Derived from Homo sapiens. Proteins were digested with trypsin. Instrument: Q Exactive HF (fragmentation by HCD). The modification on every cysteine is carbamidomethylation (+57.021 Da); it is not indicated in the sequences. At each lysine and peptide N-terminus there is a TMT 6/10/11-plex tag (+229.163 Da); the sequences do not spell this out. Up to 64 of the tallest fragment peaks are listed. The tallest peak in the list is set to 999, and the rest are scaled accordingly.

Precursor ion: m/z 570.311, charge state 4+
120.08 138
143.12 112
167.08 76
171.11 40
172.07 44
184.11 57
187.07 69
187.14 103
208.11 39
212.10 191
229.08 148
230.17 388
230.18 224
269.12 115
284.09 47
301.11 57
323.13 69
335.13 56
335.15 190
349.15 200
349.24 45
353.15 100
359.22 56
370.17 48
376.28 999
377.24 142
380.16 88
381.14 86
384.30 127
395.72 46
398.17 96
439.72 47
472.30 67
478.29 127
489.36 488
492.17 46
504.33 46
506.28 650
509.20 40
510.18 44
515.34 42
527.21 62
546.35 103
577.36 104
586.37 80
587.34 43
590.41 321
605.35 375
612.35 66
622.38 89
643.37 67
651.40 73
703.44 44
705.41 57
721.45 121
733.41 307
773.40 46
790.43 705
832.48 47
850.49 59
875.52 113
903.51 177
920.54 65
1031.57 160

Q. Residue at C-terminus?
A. Lysine (K)

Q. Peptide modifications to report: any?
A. No modification to report.

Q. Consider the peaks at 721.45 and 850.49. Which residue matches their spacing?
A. The gap equals 129.04 and corresponds to glutamate (E), which has a residue mass of 129.04.

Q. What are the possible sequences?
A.
* FEVQGLQPNGEEMTLK, probability 99%

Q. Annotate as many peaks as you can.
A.
mz,ion
120.08,immonium F
143.12,int(GL-CO)
171.11,int(GL)
172.07,int(NG)
184.11,int(PN-CO)
187.07,int(GE)
212.10,int(PN)
230.17,tag ion
269.12,int(PNG)
301.11,int(NGE)
349.24,a(1)
376.28,y(1)
377.24,b(1)
398.17,int(PNGE)
478.29,a(2)
489.36,y(2)
506.28,b(2)
527.21,int(PNGEE)
577.36,a(3)
587.34,b(3)-H2O
590.41,y(3)
605.35,b(3)
703.44,y(4)-H2O
705.41,a(4)
721.45,y(4)
733.41,b(4)
773.40,y(12)(2+)
790.43,b(5)
832.48,y(5)-H2O
850.49,y(5)
875.52,a(6)
903.51,b(6)
1031.57,b(7)

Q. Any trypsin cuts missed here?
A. No, none.

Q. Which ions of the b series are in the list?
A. b1, b2, b3, b4, b5, b6 and b7.

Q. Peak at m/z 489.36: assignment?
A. That peak, m/z 489.36, is y(2): the last 2 residues (LK), charge 1+.

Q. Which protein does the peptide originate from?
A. Ubiquitin-like modifier-activating enzyme 1 (UBA1, P22314), residues 958 to 973.